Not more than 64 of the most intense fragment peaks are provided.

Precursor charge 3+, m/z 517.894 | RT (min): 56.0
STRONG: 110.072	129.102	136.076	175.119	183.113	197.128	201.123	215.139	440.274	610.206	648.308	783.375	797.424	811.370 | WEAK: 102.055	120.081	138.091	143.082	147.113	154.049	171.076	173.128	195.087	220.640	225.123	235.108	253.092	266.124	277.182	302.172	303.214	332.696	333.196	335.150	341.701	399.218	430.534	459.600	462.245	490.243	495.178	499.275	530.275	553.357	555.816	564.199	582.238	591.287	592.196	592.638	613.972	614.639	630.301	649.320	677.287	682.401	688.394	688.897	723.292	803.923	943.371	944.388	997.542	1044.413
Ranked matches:
- ELAGHTGYLS(fo)C(cam)C(cam)R - fairly high, 90%
Elemental formula: C63H98N20O22S2
Matched intensity: 40%
Protein: Guanine nucleotide-binding protein G(I)/G(S)/G(T) subunit beta-1 (Gnb1, P62874)
Measured neutral mass: 1550.660 Da
Order taken from the database: E1-H5, G7-Y8
Fragment assignments: a1 102.055 | immonium H 110.072 | immonium Y 136.076 | y1 175.119 | a2 215.139 | b2-H2O 225.123 | internal AGH 266.124 | y2 335.150 | b5-H2O 490.243 | y3 495.178 | y9-H2O++ 582.238 | b6-H2O 591.287 | y4-H2O 592.196 | y4 610.206 | b7-H2O 648.308 | y5 723.292 | b8-H2O 811.370 | y7 943.371 | y8 1044.413

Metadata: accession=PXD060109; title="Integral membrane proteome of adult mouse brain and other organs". Sample: Mus musculus. Sample conditions: genotype: wild type; material: forebrain; extract: integral membrane fraction (carbonate-extracted); time: adult. The proteins had been digested by trypsin.